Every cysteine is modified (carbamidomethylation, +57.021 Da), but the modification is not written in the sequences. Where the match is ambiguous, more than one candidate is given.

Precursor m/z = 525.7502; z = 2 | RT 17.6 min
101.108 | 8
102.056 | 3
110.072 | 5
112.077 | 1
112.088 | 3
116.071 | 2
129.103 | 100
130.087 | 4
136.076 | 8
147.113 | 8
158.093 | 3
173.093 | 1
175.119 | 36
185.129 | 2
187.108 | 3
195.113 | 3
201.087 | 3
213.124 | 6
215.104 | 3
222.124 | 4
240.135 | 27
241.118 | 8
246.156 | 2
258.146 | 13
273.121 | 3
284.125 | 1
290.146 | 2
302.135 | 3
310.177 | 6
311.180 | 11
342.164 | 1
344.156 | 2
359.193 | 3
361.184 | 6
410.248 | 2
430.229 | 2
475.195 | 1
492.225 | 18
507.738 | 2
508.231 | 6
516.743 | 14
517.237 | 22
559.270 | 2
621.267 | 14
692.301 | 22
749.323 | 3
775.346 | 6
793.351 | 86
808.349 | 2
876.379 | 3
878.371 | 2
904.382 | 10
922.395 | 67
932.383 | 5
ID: KETAEMADR
Confidence: 0.99
PTMs: none
Elemental formula: C41H71N13O17S
Calculated mass: 1049.4812 Da
Mass error: +4.5 ppm
Explained intensity: 67%
Backbone bonds with an ion: 8 of 8
Protein: Ras-associated and pleckstrin homology domains-containing protein 1 (RAPH1, Q70E73)
Residues: 371-379
Protein's organism: Homo sapiens
Precursor neutral mass: 1049.486 Da
Fragment matches: 101.11 a1; 102.06 imm. E; 112.09 imm. R-NH3; 158.09 y1-NH3; 173.09 int(TA); 175.12 y1; 201.09 int(AE); 240.14 b2-H2O; 241.12 b2-NH3; 258.15 b2; 273.12 y2-NH3; 290.15 y2; 302.14 y5-H2O^2+; 342.16 b3-NH3; 344.16 y3-NH3; 359.19 b3; 361.18 y3; 430.23 b4; 475.20 y4-NH3; 492.23 y4; 516.74 prec-H2O^2+; 517.24 prec-NH3^2+; 559.27 b5; 621.27 y5; 692.30 y6; 775.35 y7-H2O; 793.35 y7; 876.38 b8; 904.38 y8-H2O; 922.40 y8

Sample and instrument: The sample is from Homo sapiens. The sample: material: cell line; strain: IGROV1. Protease for the digest: trypsin. Ions fragmented via HCD.